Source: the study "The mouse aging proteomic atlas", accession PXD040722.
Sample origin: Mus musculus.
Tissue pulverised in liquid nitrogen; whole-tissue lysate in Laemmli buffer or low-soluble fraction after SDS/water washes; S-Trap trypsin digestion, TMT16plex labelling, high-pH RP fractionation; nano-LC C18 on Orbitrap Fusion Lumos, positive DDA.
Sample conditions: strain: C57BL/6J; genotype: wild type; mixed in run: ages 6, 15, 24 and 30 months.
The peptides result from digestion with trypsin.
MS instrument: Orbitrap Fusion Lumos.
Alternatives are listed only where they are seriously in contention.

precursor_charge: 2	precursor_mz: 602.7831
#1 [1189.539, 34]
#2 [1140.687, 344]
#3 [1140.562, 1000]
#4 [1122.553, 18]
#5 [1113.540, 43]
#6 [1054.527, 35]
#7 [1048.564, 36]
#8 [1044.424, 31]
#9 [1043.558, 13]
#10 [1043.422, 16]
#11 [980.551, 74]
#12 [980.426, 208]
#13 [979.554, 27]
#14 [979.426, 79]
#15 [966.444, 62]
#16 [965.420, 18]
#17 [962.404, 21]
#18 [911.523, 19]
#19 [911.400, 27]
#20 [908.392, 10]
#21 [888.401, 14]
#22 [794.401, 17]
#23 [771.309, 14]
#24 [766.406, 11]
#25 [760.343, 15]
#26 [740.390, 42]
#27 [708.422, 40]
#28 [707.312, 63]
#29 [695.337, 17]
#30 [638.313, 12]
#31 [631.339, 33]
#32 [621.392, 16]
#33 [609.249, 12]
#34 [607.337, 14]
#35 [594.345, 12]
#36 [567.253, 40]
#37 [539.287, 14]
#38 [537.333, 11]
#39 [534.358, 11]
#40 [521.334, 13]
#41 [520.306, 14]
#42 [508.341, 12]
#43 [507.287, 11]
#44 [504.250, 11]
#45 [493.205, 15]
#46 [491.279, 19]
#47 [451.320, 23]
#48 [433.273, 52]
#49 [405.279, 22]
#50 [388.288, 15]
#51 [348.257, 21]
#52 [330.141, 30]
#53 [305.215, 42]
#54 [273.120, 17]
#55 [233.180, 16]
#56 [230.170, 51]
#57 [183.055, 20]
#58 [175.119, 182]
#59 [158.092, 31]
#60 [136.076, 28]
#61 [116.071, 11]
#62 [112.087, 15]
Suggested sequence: (+304.21)-EGM(+15.99)GYGDR [0.90]
Modifications: a TMTpro tag on the N-terminus and oxidation on M3
Chemical formula: C43[13C]7H78N12[15N]2O18S
Theoretical neutral mass: 1203.5515 Da
Error: +0.1 ppm
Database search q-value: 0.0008
Measured neutral mass: 1203.552 Da
Order taken from the database: Y5-D7
Peak identities:
#1 [1189.539, 34] (?)
#2 [1140.687, 344] (?)
#3 [1140.562, 1000] (?)
#4 [1122.553, 18] (?)
#5 [1113.540, 43] (?)
#6 [1054.527, 35] (?)
#7 [1048.564, 36] (?)
#8 [1044.424, 31] (?)
#9 [1043.558, 13] (?)
#10 [1043.422, 16] (?)
#11 [980.551, 74] (?)
#12 [980.426, 208] (?)
#13 [979.554, 27] (?)
#14 [979.426, 79] (?)
#15 [966.444, 62] (b7-CH4SO)
#16 [965.420, 18] (?)
#17 [962.404, 21] (?)
#18 [911.523, 19] (?)
#19 [911.400, 27] (?)
#20 [908.392, 10] (?)
#21 [888.401, 14] (?)
#22 [794.401, 17] (b5-CH4SO)
#23 [771.309, 14] (y7)
#24 [766.406, 11] (?)
#25 [760.343, 15] (?)
#26 [740.390, 42] (?)
#27 [708.422, 40] (?)
#28 [707.312, 63] (y7-CH4SO)
#29 [695.337, 17] (b4)
#30 [638.313, 12] (b3)
#31 [631.339, 33] (b4-CH4SO)
#32 [621.392, 16] (?)
#33 [609.249, 12] (?)
#34 [607.337, 14] (?)
#35 [594.345, 12] (?)
#36 [567.253, 40] (y5)
#37 [539.287, 14] (?)
#38 [537.333, 11] (?)
#39 [534.358, 11] (?)
#40 [521.334, 13] (?)
#41 [520.306, 14] (?)
#42 [508.341, 12] (?)
#43 [507.287, 11] (?)
#44 [504.250, 11] (?)
#45 [493.205, 15] (y4-NH3)
#46 [491.279, 19] (b2)
#47 [451.320, 23] (?)
#48 [433.273, 52] (?)
#49 [405.279, 22] (?)
#50 [388.288, 15] (?)
#51 [348.257, 21] (?)
#52 [330.141, 30] (y3-NH3)
#53 [305.215, 42] (whole tag)
#54 [273.120, 17] (y2-NH3)
#55 [233.180, 16] (?)
#56 [230.170, 51] (?)
#57 [183.055, 20] (?)
#58 [175.119, 182] (y1)
#59 [158.092, 31] (y1-NH3)
#60 [136.076, 28] (immonium Y)
#61 [116.071, 11] (?)
#62 [112.087, 15] (immonium R-NH3)